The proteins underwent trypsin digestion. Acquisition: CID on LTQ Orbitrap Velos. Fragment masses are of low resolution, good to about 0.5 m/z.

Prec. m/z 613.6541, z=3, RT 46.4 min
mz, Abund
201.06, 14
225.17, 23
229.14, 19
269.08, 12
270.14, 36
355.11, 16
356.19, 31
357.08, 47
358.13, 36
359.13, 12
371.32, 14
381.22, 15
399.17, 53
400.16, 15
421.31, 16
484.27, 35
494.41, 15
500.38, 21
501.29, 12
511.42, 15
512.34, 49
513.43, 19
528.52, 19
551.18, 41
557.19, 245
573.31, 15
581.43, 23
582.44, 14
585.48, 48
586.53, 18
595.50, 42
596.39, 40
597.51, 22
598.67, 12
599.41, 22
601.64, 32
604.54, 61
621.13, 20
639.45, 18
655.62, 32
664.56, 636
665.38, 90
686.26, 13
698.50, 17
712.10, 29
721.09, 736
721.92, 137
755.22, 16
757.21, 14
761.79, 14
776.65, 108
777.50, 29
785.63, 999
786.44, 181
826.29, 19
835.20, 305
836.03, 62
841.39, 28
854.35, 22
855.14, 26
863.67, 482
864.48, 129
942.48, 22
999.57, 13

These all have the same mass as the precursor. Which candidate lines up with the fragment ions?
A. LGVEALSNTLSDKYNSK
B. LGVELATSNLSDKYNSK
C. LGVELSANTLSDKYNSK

C (LGVELSANTLSDKYNSK).

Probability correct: 99%
Annotation: 270.14 b3; 399.17 b4; 400.16 b4+i; 484.27 a5; 512.34 b5; 513.43 b5+i; 557.19 y15^3; 581.43 b6-H2O; 585.48 y10^2; 599.41 b6; 664.56 y12^2; 721.09 y13^2; 776.65 y14-H2O^2 or y14-NH3^2; 785.63 y14^2; 835.20 y15^2; 841.39 y7; 863.67 y16^2